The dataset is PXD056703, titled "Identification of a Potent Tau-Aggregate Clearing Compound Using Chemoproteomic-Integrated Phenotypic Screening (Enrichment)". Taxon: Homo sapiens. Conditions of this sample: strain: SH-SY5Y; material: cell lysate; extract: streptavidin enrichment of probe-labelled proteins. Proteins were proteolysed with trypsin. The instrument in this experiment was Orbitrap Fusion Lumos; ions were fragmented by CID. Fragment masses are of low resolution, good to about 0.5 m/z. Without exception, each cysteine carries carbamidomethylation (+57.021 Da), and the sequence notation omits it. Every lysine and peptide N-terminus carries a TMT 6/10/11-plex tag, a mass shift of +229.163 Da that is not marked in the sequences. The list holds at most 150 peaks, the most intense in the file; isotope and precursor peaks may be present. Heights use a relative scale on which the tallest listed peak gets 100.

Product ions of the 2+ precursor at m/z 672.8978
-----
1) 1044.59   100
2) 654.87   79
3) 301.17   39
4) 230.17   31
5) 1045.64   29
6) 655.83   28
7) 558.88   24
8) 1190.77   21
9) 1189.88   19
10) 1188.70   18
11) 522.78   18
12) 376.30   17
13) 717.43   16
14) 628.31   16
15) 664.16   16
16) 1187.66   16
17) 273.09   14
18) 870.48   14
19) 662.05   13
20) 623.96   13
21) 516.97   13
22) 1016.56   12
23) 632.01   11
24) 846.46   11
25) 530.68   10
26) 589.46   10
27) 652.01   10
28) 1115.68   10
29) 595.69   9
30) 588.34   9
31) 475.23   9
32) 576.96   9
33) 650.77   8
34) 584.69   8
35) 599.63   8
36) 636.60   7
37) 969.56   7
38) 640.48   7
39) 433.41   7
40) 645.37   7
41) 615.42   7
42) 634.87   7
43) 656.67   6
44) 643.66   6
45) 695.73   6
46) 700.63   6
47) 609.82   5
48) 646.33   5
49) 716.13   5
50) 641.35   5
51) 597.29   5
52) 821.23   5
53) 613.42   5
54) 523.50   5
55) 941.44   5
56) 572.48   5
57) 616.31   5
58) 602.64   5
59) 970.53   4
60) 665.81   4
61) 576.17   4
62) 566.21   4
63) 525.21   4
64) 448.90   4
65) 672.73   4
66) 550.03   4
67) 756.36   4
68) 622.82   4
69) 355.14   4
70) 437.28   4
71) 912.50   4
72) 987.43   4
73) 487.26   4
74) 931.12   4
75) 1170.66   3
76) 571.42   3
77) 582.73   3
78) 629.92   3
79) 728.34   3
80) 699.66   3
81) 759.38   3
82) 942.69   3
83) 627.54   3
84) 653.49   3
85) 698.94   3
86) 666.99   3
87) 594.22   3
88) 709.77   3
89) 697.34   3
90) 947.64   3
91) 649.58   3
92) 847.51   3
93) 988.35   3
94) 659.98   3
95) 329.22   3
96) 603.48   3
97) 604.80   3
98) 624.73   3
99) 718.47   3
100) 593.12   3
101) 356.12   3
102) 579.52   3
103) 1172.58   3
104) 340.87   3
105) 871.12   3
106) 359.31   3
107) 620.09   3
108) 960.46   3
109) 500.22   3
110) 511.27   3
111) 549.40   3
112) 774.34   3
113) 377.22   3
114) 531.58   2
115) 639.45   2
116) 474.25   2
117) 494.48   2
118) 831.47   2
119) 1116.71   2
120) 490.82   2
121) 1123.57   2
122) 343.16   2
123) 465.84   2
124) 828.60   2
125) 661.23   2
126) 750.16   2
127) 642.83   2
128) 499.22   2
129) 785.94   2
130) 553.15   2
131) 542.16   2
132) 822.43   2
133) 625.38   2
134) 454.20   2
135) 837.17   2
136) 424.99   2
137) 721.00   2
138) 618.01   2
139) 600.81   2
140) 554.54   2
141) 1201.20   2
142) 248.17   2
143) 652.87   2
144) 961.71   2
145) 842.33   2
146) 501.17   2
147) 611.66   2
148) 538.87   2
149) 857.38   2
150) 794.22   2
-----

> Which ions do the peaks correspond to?
y1 = 376.30; y2 = 475.23; y3 = 589.46; y4 = 717.43; y5 = 846.46; y7 = 1044.59; y7(2+) = 522.78; b1 = 301.17; b3 = 499.22; b4 = 628.31; b5 = 756.36; b6 = 870.48; b7 = 969.56; a1 = 273.09; parent-H2O(2+) = 664.16; y1 isotope = 377.22; y4 isotope = 718.47; y5 isotope = 847.51; b7 isotope = 970.53; y7 isotope = 1045.64

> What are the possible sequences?
APTEQNVK (very high)

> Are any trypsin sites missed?
None present.